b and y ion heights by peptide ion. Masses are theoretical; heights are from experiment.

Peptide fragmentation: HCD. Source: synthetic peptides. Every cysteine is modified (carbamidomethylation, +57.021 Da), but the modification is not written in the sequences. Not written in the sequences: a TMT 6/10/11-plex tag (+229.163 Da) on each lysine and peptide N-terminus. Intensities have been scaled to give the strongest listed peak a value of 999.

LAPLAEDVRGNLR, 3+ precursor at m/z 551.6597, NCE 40
175.119	320	y1
288.203	20	y2
308.188	30	y5(2+)
343.254	280	b1
357.722	999	y6(2+)
402.246	20	y3
414.291	659	b2
415.236	50	y7(2+)
459.267	190	y4
511.344	40	b3
597.856	10	b9(2+)
620.344	90	y11(2+)
624.428	150	b4
655.862	40	y12(2+)
683.388	20	b11(2+)
695.465	70	b5
714.437	30	y6
824.508	20	b6
939.535	80	b7
1038.603	20	b8

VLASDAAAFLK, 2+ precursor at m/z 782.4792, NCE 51
329.239	999	b1
376.276	290	y1
442.323	450	b2
489.360	110	y2
513.360	200	b3
600.392	70	b4
636.428	50	y3
707.465	20	y4
715.419	599	b5
778.502	10	y5
786.456	210	b6
849.540	10	y6
857.493	90	b7
928.530	30	b8

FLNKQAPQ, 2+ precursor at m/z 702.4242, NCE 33
147.076	20	y1
244.129	370	y2
315.166	40	y3
377.239	160	b1
481.315	70	b4(2+)
490.323	80	b2
545.345	390	b5(2+)
580.863	999	b6(2+)
604.366	30	b3
629.390	70	b7(2+)
800.483	40	y5
914.526	70	y6
961.624	30	b4
1027.610	60	y7
1089.682	70	b5
1160.719	150	b6